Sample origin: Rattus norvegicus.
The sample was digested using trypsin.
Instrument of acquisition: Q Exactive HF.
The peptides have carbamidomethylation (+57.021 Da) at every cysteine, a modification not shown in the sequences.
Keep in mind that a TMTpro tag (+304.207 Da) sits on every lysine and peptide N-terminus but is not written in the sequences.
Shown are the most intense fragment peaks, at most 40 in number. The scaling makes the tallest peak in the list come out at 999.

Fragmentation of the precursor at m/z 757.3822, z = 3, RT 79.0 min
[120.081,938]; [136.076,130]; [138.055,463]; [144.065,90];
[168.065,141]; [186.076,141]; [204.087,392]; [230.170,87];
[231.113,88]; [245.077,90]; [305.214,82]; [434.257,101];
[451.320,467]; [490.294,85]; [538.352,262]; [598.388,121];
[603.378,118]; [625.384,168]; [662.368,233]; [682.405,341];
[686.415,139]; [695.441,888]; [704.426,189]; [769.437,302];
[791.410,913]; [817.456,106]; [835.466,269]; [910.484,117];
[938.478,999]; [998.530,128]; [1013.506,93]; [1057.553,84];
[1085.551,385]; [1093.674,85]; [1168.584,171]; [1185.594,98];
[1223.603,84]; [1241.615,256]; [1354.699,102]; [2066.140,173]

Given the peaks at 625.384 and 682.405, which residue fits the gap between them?
Between the peaks lies a gap of 57.021, matching glycine (G), for which the residue mass is 57.021.

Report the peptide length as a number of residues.
The peptide is 15 residues long.

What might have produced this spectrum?
EIDEFFTADESGSSK
Chance of being right: 99%

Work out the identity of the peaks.
451.320  y1
538.352  y2
625.384  y3
682.405  y4
769.437  y5
1013.506  y7
1185.594  y9
434.257  b1
662.368  b3
791.410  b4
938.478  b5
1085.551  b6
1168.584  b7-18
910.484  a5
1057.553  a6
245.077  internal DE
120.081  immonium F
305.214  tag ion

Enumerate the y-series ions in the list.
y1, y2, y3, y4, y5, y7 and y9.

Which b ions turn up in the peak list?
b1, b3, b4, b5 and b6.